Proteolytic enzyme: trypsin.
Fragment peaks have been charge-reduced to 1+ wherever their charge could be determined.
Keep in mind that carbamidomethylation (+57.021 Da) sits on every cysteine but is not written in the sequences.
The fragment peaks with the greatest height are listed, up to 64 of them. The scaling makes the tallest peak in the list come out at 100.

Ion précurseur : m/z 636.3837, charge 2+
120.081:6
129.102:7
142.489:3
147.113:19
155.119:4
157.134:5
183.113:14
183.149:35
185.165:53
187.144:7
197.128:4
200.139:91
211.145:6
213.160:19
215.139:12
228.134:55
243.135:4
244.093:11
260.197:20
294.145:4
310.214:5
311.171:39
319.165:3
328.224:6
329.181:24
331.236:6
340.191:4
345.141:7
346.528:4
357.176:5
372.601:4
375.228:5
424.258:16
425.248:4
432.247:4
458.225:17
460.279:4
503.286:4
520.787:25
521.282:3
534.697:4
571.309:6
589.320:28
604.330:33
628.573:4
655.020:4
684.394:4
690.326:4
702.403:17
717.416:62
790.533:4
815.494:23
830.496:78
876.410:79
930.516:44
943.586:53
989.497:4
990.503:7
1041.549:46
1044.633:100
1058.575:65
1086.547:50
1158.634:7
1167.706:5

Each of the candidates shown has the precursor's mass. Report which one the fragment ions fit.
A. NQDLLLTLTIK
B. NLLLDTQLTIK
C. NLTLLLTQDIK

Candidate C. Matches among the b and y ions: 2 for A, 4 for B and 11 for C.

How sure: confident
Marked peaks: y9 at 1044.633, a2 at 200.139, y7 at 830.496, y6 at 717.416, b2 at 228.134, y8 at 943.586, b3-H2O at 311.171, y5 at 604.330, b3 at 329.181, y2 at 260.197, y1 at 147.113, int. LTQD at 458.225, b4-H2O at 424.258, int. LT at 215.139, int. QD at 244.093, int. LT-CO at 187.144, int. TQD at 345.141, y1-H2O at 129.102, int. LTL at 328.224, int. QDI at 357.176, y3 at 375.228, int. LTL-H2O at 310.214, y4 at 503.286, int. LT-H2O at 197.128